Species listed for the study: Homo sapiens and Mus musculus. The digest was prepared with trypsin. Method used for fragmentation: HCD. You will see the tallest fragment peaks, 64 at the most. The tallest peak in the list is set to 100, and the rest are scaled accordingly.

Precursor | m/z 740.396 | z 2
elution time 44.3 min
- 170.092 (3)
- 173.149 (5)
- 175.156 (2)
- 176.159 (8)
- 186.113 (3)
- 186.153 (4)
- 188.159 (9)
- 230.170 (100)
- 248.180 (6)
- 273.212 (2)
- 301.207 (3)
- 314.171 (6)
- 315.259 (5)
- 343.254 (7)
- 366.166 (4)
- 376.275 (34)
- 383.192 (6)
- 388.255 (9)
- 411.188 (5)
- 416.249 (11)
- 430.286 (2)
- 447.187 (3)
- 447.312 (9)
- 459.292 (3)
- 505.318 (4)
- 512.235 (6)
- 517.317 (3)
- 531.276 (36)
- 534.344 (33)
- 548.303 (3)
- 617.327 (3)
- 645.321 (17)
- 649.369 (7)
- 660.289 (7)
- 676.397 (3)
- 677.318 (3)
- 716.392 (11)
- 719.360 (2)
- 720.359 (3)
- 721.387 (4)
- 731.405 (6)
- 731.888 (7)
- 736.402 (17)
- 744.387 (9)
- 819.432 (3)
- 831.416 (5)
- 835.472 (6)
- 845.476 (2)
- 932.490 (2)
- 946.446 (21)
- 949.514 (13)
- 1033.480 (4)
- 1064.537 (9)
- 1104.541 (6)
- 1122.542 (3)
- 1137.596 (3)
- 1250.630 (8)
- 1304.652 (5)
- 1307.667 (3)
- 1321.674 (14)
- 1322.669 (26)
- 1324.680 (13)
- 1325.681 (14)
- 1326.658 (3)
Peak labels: 376.28: y1, 447.31: y2, 534.34: y3, 649.37: y4, 736.40: y5, 835.47: y6, 949.51: y7, 1064.54: y8, 416.25: b1, 531.28: b2, 645.32: b3, 744.39: b4, 831.42: b5, 946.45: b6, 1033.48: b7, 430.29: y2-NH3, 517.32: y3-NH3, 932.49: y7-NH3, 388.26: a1, 617.33: a3, 716.39: a4, 731.89: prec-NH3^2, 230.17: whole tag
Putative peptide: [+229.1629]-WDNVSDSAK[+229.1629]
Confidence in the match: very high, 99%
Formula: C59[13C]8H104N14[15N]2O21
Calculated monoisotopic mass: 1478.7771 Da
Matched intensity: 62%
Neutral mass: 1478.777 Da
Residues the ladder does not order: none